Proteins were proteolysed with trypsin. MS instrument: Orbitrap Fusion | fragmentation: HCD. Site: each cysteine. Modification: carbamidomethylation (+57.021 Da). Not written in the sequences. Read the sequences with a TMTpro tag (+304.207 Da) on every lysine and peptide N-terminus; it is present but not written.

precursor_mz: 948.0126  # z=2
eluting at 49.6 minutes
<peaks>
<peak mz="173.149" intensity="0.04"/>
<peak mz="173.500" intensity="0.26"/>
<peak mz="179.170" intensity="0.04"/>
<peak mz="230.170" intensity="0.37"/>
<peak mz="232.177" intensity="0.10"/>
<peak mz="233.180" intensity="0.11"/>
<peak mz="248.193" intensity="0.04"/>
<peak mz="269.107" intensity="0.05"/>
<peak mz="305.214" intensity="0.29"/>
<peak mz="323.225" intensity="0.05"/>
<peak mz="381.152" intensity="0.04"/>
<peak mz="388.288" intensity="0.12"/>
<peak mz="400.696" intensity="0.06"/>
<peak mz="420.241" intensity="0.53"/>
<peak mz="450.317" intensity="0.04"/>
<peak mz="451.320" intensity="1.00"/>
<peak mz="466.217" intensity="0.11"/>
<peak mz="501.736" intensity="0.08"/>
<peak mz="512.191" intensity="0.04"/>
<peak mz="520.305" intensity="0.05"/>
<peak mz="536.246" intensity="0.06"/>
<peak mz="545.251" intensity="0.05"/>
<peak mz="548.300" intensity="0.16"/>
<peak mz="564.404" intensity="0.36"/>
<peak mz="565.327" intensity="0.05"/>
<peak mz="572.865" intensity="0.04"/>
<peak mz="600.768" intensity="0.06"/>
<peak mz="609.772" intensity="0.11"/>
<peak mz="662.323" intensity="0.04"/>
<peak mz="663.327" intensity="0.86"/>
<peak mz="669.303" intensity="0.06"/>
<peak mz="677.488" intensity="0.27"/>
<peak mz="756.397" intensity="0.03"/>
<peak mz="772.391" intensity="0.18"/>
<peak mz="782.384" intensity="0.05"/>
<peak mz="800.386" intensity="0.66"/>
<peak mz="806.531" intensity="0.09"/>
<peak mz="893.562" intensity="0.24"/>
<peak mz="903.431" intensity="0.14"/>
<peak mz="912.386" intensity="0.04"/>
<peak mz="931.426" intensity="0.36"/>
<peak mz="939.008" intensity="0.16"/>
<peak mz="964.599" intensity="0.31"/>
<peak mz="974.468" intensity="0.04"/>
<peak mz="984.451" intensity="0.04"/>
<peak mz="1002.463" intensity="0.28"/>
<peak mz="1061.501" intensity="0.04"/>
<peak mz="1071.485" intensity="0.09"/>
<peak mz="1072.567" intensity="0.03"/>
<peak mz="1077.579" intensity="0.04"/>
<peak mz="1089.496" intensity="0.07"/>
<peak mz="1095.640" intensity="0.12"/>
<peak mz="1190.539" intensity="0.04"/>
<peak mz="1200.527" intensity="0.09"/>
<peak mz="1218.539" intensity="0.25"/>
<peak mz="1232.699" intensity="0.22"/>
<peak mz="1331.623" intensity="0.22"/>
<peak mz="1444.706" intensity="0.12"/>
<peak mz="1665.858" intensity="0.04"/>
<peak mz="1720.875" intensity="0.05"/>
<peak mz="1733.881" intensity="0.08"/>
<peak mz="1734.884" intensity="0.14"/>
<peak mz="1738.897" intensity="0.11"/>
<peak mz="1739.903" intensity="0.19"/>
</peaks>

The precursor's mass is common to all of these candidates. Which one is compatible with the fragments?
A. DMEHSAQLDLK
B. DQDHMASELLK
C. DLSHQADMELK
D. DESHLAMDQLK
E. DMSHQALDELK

It's B: DQDHMASELLK. Compare the matched b and y ions: 5 for A, 22 for B, 5 for C, 5 for D and 7 for E.

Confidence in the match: very strong
Fragment ions:
int HM: 269.107
whole tag: 305.214
int QDH: 381.152
b1: 420.241
y1: 451.320
b5²⁺: 466.217
b6²⁺: 501.736
int QDHM: 512.191
a2: 520.305
b7-H2O²⁺: 536.246
b7²⁺: 545.251
b2: 548.300
y2: 564.404
b8-H2O²⁺: 600.768
b8²⁺: 609.772
b3: 663.327
y3: 677.488
a4: 772.391
b4: 800.386
y4: 806.531
y5: 893.562
a5: 903.431
b5: 931.426
prec-H2O²⁺: 939.008
y6: 964.599
a6: 974.468
b6-H2O: 984.451
b6: 1002.463
a7: 1061.501
b7-H2O: 1071.485
b7: 1089.496
y7: 1095.640
a8: 1190.539
b8-H2O: 1200.527
b8: 1218.539
y8: 1232.699
b9: 1331.623
b10: 1444.706